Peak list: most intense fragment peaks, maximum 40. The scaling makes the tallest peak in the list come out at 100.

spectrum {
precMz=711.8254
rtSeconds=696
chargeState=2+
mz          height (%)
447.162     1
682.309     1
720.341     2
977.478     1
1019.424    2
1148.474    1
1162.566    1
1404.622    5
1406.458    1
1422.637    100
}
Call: RPGDDISYDEAGK 90%
Chemical formula: C59H91N17O24; Calculated mass: 1421.6423 Da; Precursor error: -4.2 ppm; Intensity explained: 4%; Bonds covered: 3 of 12; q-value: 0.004; Order not shown by the fragments: R1-S7, Y8-D9, A11-K13
Annotated peaks: b9 = 1019.424; y6 = 682.309; b10 = 1148.474

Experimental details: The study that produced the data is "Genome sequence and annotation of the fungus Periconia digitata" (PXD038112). Species: Periconia digitata. Conditions of this sample: strain: Y3 (CNCM I-4278); material: mycelium. Proteins were proteolysed with trypsin. The experiment used timsTOF Pro as its mass spectrometer.